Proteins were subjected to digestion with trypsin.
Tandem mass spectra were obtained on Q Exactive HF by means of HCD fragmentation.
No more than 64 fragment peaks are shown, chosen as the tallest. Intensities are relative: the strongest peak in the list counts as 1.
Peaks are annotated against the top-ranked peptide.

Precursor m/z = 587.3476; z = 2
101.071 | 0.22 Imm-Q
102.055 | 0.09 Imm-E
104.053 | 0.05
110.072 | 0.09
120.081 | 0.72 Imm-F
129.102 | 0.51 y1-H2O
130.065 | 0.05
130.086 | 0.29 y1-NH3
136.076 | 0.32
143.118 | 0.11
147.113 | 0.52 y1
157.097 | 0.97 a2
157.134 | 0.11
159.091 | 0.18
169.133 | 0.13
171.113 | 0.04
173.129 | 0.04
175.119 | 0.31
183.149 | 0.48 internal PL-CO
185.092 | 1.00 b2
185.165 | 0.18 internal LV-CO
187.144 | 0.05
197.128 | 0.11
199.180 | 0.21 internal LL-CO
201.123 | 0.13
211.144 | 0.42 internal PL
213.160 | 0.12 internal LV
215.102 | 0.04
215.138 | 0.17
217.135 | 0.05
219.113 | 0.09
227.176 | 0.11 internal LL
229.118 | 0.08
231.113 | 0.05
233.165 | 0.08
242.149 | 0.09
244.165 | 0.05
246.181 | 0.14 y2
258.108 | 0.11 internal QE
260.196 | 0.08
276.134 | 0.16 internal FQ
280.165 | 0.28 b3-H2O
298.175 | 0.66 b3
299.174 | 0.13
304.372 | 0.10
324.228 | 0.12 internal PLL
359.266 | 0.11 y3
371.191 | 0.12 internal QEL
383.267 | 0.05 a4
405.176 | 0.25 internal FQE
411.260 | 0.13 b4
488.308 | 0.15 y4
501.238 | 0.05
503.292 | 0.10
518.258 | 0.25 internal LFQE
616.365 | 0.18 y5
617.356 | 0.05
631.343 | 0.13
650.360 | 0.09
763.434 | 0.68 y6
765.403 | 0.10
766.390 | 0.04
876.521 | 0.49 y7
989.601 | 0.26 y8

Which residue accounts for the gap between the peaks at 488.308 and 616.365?
Gap 128.057: glutamine (Q), residue mass 128.059.

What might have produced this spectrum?
SPLLFQELVK - 0.99

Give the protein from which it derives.
Carrier domain-containing protein (PCOR1329_LOCUS81129, A0ABN9XZ40, Prorocentrum cordatum), residues 146 to 155.

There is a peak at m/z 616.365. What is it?
The ion observed at m/z 616.365 is y5. It represents the last 5 residues (QELVK), charge 1+.